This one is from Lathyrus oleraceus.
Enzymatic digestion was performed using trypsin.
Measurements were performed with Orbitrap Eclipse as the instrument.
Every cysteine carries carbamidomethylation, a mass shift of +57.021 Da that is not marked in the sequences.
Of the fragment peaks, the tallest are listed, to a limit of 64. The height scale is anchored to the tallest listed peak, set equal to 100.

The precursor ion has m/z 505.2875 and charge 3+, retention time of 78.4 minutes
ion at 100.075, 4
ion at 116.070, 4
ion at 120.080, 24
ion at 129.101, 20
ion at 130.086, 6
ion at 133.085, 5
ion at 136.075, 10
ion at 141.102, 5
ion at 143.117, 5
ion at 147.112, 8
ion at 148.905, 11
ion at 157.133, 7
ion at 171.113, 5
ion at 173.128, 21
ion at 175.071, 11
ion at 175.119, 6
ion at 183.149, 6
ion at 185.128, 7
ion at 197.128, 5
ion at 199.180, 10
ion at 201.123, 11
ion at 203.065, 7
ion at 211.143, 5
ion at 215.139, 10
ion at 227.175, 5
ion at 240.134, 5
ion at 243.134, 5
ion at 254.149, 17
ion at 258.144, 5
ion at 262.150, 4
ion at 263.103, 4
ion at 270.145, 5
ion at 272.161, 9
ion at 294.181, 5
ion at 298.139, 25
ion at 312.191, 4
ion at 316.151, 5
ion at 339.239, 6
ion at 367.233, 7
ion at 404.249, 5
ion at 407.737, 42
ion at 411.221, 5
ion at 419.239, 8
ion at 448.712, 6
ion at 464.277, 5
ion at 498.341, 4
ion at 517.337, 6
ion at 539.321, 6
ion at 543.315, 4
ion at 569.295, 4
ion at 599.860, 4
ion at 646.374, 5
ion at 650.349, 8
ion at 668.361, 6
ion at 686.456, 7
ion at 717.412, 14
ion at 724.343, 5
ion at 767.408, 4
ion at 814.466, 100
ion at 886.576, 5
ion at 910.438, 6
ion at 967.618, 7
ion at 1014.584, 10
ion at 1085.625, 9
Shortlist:
  DSILASIPAELKEK, 99%
Modified residues: none; Molecular formula: C67H116N16O23; Monoisotopic mass: 1512.8399 Da; Mass error: +0.5 ppm; Matched intensity: 70%; Cleavages seen: 11 of 13; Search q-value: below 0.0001; Neutral mass: 1512.841 Da; Residues the ladder does not order: D1-S2, K12-E13
Fragment matches: y(1)+ (147.112) | y(3)+ (404.249) | y(4)+ (517.337) | y(5)+ (646.374) | y(6)+ (717.412) | y(7)+ (814.466) | y(7)++ (407.737) | y(8)++ (464.277) | y(9)+ (1014.584) | y(10)+ (1085.625) | y(10)++ (543.315) | y(11)++ (599.860) | b(2)+ (203.065) | b(3)+ (316.151) | y(1)-H2O+ (129.101) | y(1)-NH3+ (130.086) | y(2)-H2O+ (258.144) | b(3)-H2O+ (298.139) | b(4)-H2O+ (411.221) | b(6)-H2O+ (569.295) | a(2)+ (175.071) | int(LA-CO) (157.133) | int(SI-CO) (173.128) | int(IP-CO) (183.149) | int(LA) (185.128) | int(IL-CO) (199.180) | int(SI) (201.123) | int(IP) (211.143) | int(EL-CO) (215.139) | int(IL) (227.175) | int(EL) (243.134) | int(LAS-H2O) (254.149) | int(LAS) (272.161) | int(PAELK) (539.321) | int(PAELKE) (668.361)